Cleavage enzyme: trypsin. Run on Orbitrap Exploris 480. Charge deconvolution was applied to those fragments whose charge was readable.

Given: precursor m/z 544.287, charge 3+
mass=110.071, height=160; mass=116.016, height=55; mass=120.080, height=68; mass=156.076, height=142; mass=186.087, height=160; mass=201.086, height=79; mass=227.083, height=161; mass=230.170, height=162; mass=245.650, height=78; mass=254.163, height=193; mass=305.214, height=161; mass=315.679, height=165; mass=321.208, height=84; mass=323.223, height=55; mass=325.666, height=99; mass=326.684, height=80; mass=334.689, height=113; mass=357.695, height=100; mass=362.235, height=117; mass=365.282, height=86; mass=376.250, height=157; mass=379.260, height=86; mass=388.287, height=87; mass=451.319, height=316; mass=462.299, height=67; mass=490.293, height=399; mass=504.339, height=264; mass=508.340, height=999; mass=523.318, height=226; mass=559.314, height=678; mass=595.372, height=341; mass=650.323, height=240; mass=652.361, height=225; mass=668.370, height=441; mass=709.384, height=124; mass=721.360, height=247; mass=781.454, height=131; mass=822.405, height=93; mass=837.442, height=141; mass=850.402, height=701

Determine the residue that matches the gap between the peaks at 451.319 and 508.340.
Between the peaks lies a gap of 57.021, matching glycine (G), for which the residue mass is 57.021.

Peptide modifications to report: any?
Yes, the peptide bears a TMTpro tag on the N-terminus, carbamidomethylation on C3, carbamidomethylation on C7 and a TMTpro tag on K9.

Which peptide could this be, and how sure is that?
1. [+304.2071]-GQC[+57.0215]AELC[+57.0215]GK[+304.2071] [90%]

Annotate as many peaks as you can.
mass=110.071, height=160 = ?; mass=116.016, height=55 = ?; mass=120.080, height=68 = ?; mass=156.076, height=142 = ?; mass=186.087, height=160 = ?; mass=201.086, height=79 = int. AE; mass=227.083, height=161 = ?; mass=230.170, height=162 = ?; mass=245.650, height=78 = ?; mass=254.163, height=193 = ?; mass=305.214, height=161 = whole tag; mass=315.679, height=165 = ?; mass=321.208, height=84 = ?; mass=323.223, height=55 = ?; mass=325.666, height=99 = ?; mass=326.684, height=80 = ?; mass=334.689, height=113 = y3++; mass=357.695, height=100 = ?; mass=362.235, height=117 = b1; mass=365.282, height=86 = ?; mass=376.250, height=157 = ?; mass=379.260, height=86 = ?; mass=388.287, height=87 = ?; mass=451.319, height=316 = y1; mass=462.299, height=67 = a2; mass=490.293, height=399 = b2; mass=504.339, height=264 = ?; mass=508.340, height=999 = y2; mass=523.318, height=226 = ?; mass=559.314, height=678 = ?; mass=595.372, height=341 = ?; mass=650.323, height=240 = b3; mass=652.361, height=225 = ?; mass=668.370, height=441 = y3; mass=709.384, height=124 = ?; mass=721.360, height=247 = b4; mass=781.454, height=131 = y4; mass=822.405, height=93 = a5; mass=837.442, height=141 = ?; mass=850.402, height=701 = b5

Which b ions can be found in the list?
b1, b2, b3, b4 and b5.

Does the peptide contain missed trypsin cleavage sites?
Zero missed sites.

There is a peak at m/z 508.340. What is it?
The peak at m/z 508.340 is the ion y2, which here means the last 2 residues (GK), charge 1+.